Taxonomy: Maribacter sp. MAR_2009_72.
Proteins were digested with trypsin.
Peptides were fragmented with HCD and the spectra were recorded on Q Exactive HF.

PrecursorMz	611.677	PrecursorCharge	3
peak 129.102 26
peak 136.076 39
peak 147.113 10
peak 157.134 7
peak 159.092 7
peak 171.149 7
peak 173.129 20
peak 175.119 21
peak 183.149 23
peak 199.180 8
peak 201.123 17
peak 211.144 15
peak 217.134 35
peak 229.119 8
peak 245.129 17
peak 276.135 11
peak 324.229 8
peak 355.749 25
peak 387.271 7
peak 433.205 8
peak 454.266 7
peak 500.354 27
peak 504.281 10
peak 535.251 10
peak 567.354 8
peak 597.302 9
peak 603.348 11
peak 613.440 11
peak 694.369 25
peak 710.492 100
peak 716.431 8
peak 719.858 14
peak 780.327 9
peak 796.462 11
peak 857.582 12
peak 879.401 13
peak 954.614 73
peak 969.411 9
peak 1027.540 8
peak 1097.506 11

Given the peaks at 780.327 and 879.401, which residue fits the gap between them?
The residue mass of valine (V) is 99.068, which matches the gap of 99.074.

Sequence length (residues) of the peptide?
Peptide length = 16 residues.

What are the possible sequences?
STFQAMNVPFPILLVR 99%

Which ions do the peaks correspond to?
y6 710.49
y8 954.61
int. PF-CO 217.13
y4 500.35
y6²⁺ 355.75
int. PI-CO 183.15
y1 175.12
int. PF 245.13
int. PI 211.14
b8 879.40
y5 613.44
int. FQ 276.14
b5 535.25
b7 780.33
int. PIL 324.23
y3 387.27